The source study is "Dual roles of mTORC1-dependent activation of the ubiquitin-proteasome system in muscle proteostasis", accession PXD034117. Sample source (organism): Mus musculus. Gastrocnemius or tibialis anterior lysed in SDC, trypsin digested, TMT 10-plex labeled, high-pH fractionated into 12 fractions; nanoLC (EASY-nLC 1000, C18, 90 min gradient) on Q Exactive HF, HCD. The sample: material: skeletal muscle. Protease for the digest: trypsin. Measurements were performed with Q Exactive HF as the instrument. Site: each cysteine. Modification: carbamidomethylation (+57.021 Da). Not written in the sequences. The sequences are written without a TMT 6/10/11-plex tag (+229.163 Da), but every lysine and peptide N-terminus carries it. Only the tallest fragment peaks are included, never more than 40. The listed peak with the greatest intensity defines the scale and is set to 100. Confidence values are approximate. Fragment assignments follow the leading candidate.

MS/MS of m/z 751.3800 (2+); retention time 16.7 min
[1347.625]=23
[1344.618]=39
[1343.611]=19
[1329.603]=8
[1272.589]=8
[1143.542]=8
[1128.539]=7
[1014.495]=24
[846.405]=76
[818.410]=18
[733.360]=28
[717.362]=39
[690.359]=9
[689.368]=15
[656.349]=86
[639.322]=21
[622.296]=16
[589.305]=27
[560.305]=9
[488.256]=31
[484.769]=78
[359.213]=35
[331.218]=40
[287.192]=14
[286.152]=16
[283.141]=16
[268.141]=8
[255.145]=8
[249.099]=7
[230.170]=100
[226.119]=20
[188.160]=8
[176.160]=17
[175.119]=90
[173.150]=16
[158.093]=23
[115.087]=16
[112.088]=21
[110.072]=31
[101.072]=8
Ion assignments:
mz,ion
175.119,y1 +R
656.349,y6
1014.495,y9 +TQE
1143.542,y10 +E
359.213,b1 +E
488.256,b2 +E
589.305,b3 +T
717.362,b4 +Q
846.405,b5 +E
1128.539,b8 +PQG
158.093,y1-NH3
286.152,y2-NH3
639.322,y6-NH3
331.218,a1
689.368,a4
818.410,a5
226.119,PQ internal
283.141,PQG internal
101.072,imm(Q)
112.088,imm(R-NH3)
230.170,whole tag
Possible identities:
- EETQEPQGAQR (prob. 99%)
PTMs: only the fixed ones | Calculated mass: 1500.7371 Da | Share of listed intensity explained: 67% | Bonds covered: 7 of 10 | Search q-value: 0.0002 | Protein: ADAMTS-like protein 4 (Adamtsl4, Q80T21) | Taxon: Mus musculus | Precursor neutral mass: 1500.745 Da | Order taken from the database: P6-G8, A9-Q10